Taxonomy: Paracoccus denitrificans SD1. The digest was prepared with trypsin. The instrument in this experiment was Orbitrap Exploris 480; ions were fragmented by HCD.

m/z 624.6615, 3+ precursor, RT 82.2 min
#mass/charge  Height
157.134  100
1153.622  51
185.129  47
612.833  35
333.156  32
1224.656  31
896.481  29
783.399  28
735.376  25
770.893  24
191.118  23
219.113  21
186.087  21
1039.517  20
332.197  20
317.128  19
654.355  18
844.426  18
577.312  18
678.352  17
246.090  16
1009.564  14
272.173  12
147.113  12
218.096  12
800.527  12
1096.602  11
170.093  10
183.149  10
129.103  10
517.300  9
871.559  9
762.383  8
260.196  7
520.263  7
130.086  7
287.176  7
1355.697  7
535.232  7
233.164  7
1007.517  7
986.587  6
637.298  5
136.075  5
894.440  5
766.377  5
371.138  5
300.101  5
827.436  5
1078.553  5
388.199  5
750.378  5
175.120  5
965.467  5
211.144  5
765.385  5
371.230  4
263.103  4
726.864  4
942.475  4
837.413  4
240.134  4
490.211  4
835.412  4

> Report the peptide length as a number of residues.
A total of 17 residues.

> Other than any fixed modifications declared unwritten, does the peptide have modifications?
None to report.

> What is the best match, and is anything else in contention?
ALFANMAGSLIEHEQIK (firm, 99%)

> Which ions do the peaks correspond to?
y1-H2O at 129.103 | y1-NH3 at 130.086 | y1 at 147.113 | a2 at 157.134 | b2 at 185.129 | internal AN at 186.087 | internal FA-CO at 191.118 | internal NM-CO at 218.096 | internal FA at 219.113 | internal NM at 246.090 | y2 at 260.196 | internal ANM at 317.128 | b3 at 332.197 | internal FAN at 333.156 | y3-NH3 at 371.230 | y4 at 517.300 | y10^2 at 577.312 | y11^2 at 612.833 | y5 at 654.355 | y13-NH3^2 at 726.864 | y13^2 at 735.376 | y14-NH3^2 at 762.383 | y6-H2O at 765.385 | y6-NH3 at 766.377 | y14^2 at 770.893 | y6 at 783.399 | y15-H2O^2 at 835.412 | y15^2 at 844.426 | y7 at 896.481 | y8 at 1009.564 | y9 at 1096.602 | y10 at 1153.622 | y11 at 1224.656